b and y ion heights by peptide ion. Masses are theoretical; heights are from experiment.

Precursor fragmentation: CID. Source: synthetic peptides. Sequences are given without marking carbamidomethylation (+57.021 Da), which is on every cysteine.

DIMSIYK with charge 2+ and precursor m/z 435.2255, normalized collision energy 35
147.11 1 y1
229.12 30 b2
310.18 2 y2
321.17 1 y5++
360.16 4 b3
377.71 1 y6++
423.26 1 y3
447.19 1 b4
510.29 12 y4
560.27 1 b5
641.33 100 y5
723.34 1 b6
754.42 1 y6

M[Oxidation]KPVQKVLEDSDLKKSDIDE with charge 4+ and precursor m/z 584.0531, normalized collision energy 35
187.10 1 b3++
236.63 1 b4++
243.48 1 b6+++
263.09 7 y2
276.14 6 b2
300.66 1 b5++
314.19 1 b8+++
316.51 1 y8+++
354.85 1 y9+++
357.21 1 b9+++
364.71 2 b6++
373.19 2 b3
376.17 2 y3
383.86 1 y10+++
414.24 10 b7++
417.71 2 y7++
422.20 1 y11+++
424.56 3 b11+++
462.90 1 b12+++
465.22 4 y12+++
470.79 5 b8++
472.26 3 b4
474.26 100 y8++
491.20 1 y4
500.60 1 b13+++
502.91 2 y13+++
531.77 6 y9++
535.93 8 y14+++
543.30 4 b14+++
575.29 14 y10++
578.23 1 y5
592.82 18 b10++
600.32 5 b5
621.32 2 y16+++
632.80 6 y11++
636.34 2 b11++
653.35 13 b17+++
654.34 5 y17+++
693.85 82 b12++
697.32 16 y12++
706.33 7 y6
728.41 7 b6
729.38 19 b19+++
729.39 19 y19+++
750.39 4 b13++
753.86 46 y13++
803.40 30 y14++
814.44 1 b14++
827.48 1 b7
834.42 4 y7
867.44 10 y15++
878.49 1 b15++
931.47 2 y16++
940.56 1 b8
947.50 2 y8
979.52 1 b17++
981.01 1 y17++
1029.53 1 y18++
1062.53 1 y9
1069.61 1 b9
1093.57 1 b19++
1093.58 1 y19++
1149.56 1 y10
1184.63 1 b10
1264.59 1 y11
1393.63 1 y12
1499.78 1 b13

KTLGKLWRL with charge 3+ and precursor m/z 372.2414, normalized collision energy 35
132.10 1 y1
172.12 1 b3++
230.15 1 b2
237.64 1 y3++
264.68 1 b5++
288.20 2 y2
294.19 32 y4++
321.22 3 b6++
343.23 1 b3
358.23 1 y5++
386.75 8 y6++
400.26 2 b4
414.26 1 b7++
443.29 32 y7++
474.28 19 y3
493.81 100 y8++
528.35 9 b5
587.37 9 y4
641.43 1 b6
715.46 1 y5
772.48 3 y6
885.57 1 y7

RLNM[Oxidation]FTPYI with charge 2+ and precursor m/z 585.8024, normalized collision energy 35
266.14 1 b4++
270.19 1 b2
295.17 3 y2
384.24 1 b3
390.20 1 b6++
392.22 73 y3
438.72 8 b7++
493.27 5 y4
520.26 28 b8++
531.27 1 b4
640.33 1 y5
678.34 5 b5
779.39 100 b6
787.37 1 y6
876.44 1 b7
901.41 1 y7
1014.50 1 y8
1039.50 8 b8

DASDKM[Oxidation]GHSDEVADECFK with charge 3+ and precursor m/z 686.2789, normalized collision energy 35
259.12 2 b5++
274.10 4 b3
292.13 1 y4++
294.18 5 y2
349.64 3 y5++
361.14 1 b7++
385.16 2 y6++
389.13 9 b4
429.67 22 b8++
434.70 1 y7++
454.21 15 y3
473.19 16 b9++
499.22 15 y8++
517.23 4 b5
530.70 27 b10++
583.25 56 y4
595.22 41 b11++
600.25 4 y10++
644.76 37 b12++
664.26 9 b6
680.28 12 b13++
697.29 5 y12++
698.28 36 y5
721.28 4 b7
737.79 42 b14++
769.32 100 y6
802.31 12 b15++
834.85 32 y14++
858.34 12 b8
868.39 41 y7
882.33 9 b16++
892.37 22 y15++
935.88 47 y16++
945.37 3 b9
955.86 4 b17++
971.40 1 y17++
997.43 27 y8
1060.40 2 b10
1112.46 17 y9
1189.44 1 b11
1199.49 26 y10
1288.51 2 b12
1336.55 1 y11
1359.55 1 b13
1393.57 1 y12
1474.58 1 b14
1540.60 1 y13
1603.62 1 b15

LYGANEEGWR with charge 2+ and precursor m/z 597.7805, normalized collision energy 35
175.12 4 y1
277.15 19 b2
334.18 6 b3
361.20 5 y2
395.68 4 y6++
405.21 7 b4
418.22 14 y3
431.20 2 y7++
459.71 5 y8++
519.26 4 b5
541.24 23 y9++
547.26 18 y4
648.30 5 b6
676.30 9 y5
777.34 5 b7
790.35 24 y6
834.36 1 b8
861.38 8 y7
918.41 100 y8
1020.44 3 b9
1081.47 2 y9

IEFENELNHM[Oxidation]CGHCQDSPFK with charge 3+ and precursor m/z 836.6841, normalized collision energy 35
243.13 4 b2
294.18 1 y2
297.15 1 y5++
361.18 1 y6++
390.20 3 b3
391.23 5 y3
441.19 1 y7++
478.27 31 y4
509.72 1 y8++
519.24 2 b4
538.23 1 y9++
593.29 5 y5
618.25 3 y10++
633.29 5 b5
637.28 1 b10++
691.77 7 y11++
717.29 4 b11++
721.35 7 y6
745.81 3 b12++
760.30 14 y12++
762.33 7 b6
814.34 20 b13++
817.32 19 y13++
873.86 10 y14++
875.41 1 b7
881.38 8 y7
938.38 11 y15++
989.46 1 b8
995.40 25 y16++
1015.89 62 b16++
1018.44 4 y8
1059.92 20 y17++
1075.46 2 y9
1107.94 2 b18++
1126.52 3 b9
1133.46 100 y18++
1181.47 15 b19++
1197.98 7 y19++
1235.49 1 y10
1273.55 1 b10
1382.53 2 y11
1433.58 1 b11
1490.60 1 b12
1519.59 1 y12
1627.66 1 b13

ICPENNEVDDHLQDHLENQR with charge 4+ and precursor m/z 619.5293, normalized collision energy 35
175.12 1 y1
266.14 1 y6+++
273.64 1 y4++
274.12 100 b2
303.18 1 y2
330.18 1 y5++
347.17 1 y8+++
371.17 1 b3
398.71 9 y6++
417.22 2 y3
430.55 4 y10+++
456.22 1 y7++
468.89 7 y11+++
500.22 2 b4
507.23 2 y12+++
520.25 2 y8++
540.26 12 y13+++
546.26 6 y4
576.79 6 y9++
583.27 6 y14+++
606.26 4 b15+++
614.26 1 b5
643.95 2 b16+++
645.32 17 y10++
659.30 15 y16+++
659.35 15 y5
686.97 1 b17+++
702.31 2 y17+++
702.83 16 y11++
760.35 19 y12++
767.67 1 b19+++
788.01 34 y19+++
796.41 4 y6
809.88 20 y13++
840.35 4 b14++
857.35 3 b7
874.40 3 y14++
908.88 3 b15++
911.43 1 y7
931.42 3 y15++
956.41 1 b8
965.42 1 b16++
988.45 15 y16++
1039.49 1 y8
1052.97 4 y17++
1071.44 1 b9
1101.49 1 y18++
1151.00 1 b19++
1152.58 1 y9
1181.51 1 y19++
1186.47 1 b10
1519.69 1 y12

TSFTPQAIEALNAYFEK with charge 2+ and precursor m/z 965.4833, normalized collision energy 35
276.16 1 y2
336.16 1 b3
423.22 10 y3
437.20 9 b4
478.25 1 y8++
534.26 1 b5
542.77 1 y9++
586.29 12 y4
599.31 1 y10++
657.32 8 y5
662.31 3 b6
733.35 5 b7
747.39 100 y13++
771.37 30 y6
797.91 23 y14++
846.44 12 b8
871.44 5 y15++
884.45 16 y7
914.96 1 y16++
955.49 18 y8
975.48 1 b9
1046.52 4 b10
1084.53 57 y9
1159.60 8 b11
1197.61 29 y10
1268.65 15 y11
1273.64 3 b12
1344.68 6 b13
1396.71 3 y12
1493.76 70 y13
1507.74 6 b14
1594.81 6 y14
1654.81 2 b15
1741.88 1 y15
1783.85 2 b16

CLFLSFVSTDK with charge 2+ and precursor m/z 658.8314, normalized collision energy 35
262.14 2 y2
274.12 27 b2
275.15 1 y5++
363.19 6 y3
392.20 1 y7++
421.19 53 b3
450.22 27 y4
522.27 2 y9++
534.27 16 b4
549.29 10 y5
621.31 9 b5
696.36 21 y6
768.37 3 b6
783.39 61 y7
867.44 12 b7
896.47 56 y8
954.48 2 b8
1043.54 100 y9
1055.52 1 b9
1156.62 1 y10
1170.55 2 b10

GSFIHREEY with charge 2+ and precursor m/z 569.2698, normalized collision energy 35
182.08 3 y1
271.64 1 b5++
292.13 12 b3
311.12 1 y2
349.69 1 b6++
367.17 12 y5++
405.21 7 b4
414.21 9 b7++
423.71 19 y6++
440.17 1 y3
478.73 100 b8++
497.24 30 y7++
540.76 6 y8++
542.27 19 b5
596.27 37 y4
698.37 8 b6
733.33 82 y5
827.42 8 b7
846.41 22 y6
956.46 2 b8
993.48 2 y7
1080.51 1 y8

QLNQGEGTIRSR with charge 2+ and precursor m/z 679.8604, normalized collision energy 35
242.15 6 b2
262.15 22 y2
345.21 17 y6++
356.19 15 b3
418.25 5 y3
438.24 8 y8++
484.25 9 b4
502.27 16 y9++
531.34 8 y4
541.27 7 b5
549.29 4 b10++
559.29 42 y10++
592.80 26 b11++
615.83 34 y11++
632.38 15 y5
689.41 100 y6
727.34 2 b7
818.45 6 y7
828.38 3 b8
875.47 18 y8
941.47 4 b9
1003.53 8 y9
1097.57 16 b10
1117.57 8 y10
1184.60 28 b11
1230.65 8 y11

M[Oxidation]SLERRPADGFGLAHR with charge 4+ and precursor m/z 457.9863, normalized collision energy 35
156.59 3 y2++
166.10 1 y4+++
175.12 7 y1
185.11 3 y5+++
192.11 7 y3++
234.13 1 y6+++
235.07 1 b2
248.65 4 y4++
253.14 1 y7+++
263.81 1 b6+++
277.16 7 y5++
291.48 1 y8+++
296.16 1 b7+++
312.18 19 y2
315.16 1 y9+++
317.15 1 b5++
319.84 1 b8+++
347.51 1 y10+++
348.16 1 b3
350.70 1 y6++
358.18 2 b9+++
377.19 2 b10+++
379.21 12 y7++
383.21 52 y3
395.21 7 b6++
399.55 3 y11+++
426.21 8 b11+++
436.72 21 y8++
443.73 11 b7++
451.58 30 y12+++
472.24 1 y9++
477.20 4 b4
479.25 2 b8++
494.60 1 y13+++
496.30 7 y4
506.59 2 b14+++
520.77 3 y10++
532.29 1 y14+++
536.76 7 b9++
552.28 4 b15+++
553.32 13 y5
561.30 3 y15+++
565.27 24 b10++
633.30 1 b5
638.81 22 b11++
667.32 100 b12++
700.39 2 y6
723.86 29 b13++
741.39 1 y13++
757.41 1 y7
759.38 6 b14++
789.40 1 b6
841.45 1 y15++
872.44 1 y8
886.46 1 b7